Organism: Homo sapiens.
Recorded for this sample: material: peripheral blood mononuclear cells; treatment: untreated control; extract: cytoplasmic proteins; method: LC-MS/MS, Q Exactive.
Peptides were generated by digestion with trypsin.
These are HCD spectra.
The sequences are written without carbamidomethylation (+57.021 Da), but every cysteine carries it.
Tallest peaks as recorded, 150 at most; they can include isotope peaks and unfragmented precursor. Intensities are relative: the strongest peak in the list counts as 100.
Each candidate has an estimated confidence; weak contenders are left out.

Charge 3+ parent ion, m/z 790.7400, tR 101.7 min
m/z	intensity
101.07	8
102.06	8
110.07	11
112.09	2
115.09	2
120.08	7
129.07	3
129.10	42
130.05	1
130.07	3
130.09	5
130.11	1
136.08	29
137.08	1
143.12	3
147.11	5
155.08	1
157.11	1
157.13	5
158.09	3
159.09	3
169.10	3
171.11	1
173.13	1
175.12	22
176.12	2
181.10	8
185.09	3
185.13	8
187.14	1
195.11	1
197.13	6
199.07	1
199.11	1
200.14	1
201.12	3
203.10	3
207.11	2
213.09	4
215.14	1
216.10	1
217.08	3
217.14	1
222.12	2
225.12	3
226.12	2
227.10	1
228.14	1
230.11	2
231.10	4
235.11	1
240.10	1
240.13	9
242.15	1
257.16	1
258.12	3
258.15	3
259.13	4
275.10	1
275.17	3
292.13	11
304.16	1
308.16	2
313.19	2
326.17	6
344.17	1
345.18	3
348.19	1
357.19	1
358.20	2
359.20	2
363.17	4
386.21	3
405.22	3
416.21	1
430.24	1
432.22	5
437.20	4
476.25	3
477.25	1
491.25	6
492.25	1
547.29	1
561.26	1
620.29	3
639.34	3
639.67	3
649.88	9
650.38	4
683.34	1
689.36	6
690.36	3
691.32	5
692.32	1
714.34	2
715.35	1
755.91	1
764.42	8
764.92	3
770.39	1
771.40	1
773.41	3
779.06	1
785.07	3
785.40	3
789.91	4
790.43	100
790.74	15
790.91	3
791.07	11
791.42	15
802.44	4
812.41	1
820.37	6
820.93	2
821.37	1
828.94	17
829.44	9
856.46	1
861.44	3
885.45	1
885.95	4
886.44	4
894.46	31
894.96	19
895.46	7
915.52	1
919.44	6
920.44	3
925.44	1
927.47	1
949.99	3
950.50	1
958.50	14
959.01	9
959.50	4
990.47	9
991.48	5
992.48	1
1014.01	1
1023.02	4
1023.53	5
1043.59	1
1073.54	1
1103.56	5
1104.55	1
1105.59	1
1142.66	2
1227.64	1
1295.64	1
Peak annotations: 175.12 y1 +R, 304.16 y2 +E, 432.22 y3 +Q, 561.26 y4 +E, 689.36 y5 +K, 345.18 y5++, 802.44 y6 +L, 915.52 y7 +L, 1043.59 y8 +Q, 1142.66 y9 +V, 649.88 y10++ +R, 764.42 y12++ +ND, 828.94 y13++ +E, 894.46 y14++ +M, 958.50 y15++ +K, 1023.02 y16++ +E, 1073.54 y17++ +T, 225.12 b2 +(pyro)-QL, 326.17 b3 +T, 714.34 b6 +EKM, 157.11 y1-H2O, 158.09 y1-NH3, 755.91 y12-NH3++, 885.45 y14-H2O++, 885.95 y14-NH3++, 949.99 y15-NH3++, 1014.01 y16-H2O++, 207.11 b2-H2O, 308.16 b3-H2O, 437.20 b4-H2O, 197.13 a2, 785.07 parent-NH3+++, 790.74 parent+++, 386.21 int KEQ, 101.07 Q immonium, 102.06 E immonium, 112.09 R-NH3 immonium, 176.12 y1 iso1, 650.38 y10++ iso1, 690.36 y5 iso1, 764.92 y12++ iso1, 785.40 parent-NH3+++ iso1, 791.07 parent+++ iso1, 829.44 y13++ iso1, 886.44 y14-NH3++ iso1, 894.96 y14++ iso1, 895.46 y14++ iso2, 959.01 y15++ iso1, 1023.53 y16++ iso1
Matches:
1) (pyro)-QLTEKMENDRVQLLKEQER (0.99)
Modifications: cyclisation to pyroglutamate on the N-terminus | Molecular formula: C99H168N30O35S | Calculated monoisotopic mass: 2369.2009 Da | Precursor mass error: -1.2 ppm | Matched intensity: 39% | Cleavages seen: 16 of 18 | Source protein: Guanylate-binding protein 1 (GBP1, P32455) | Protein positions: 530-548 | Species: Homo sapiens | Precursor neutral mass: 2369.198 Da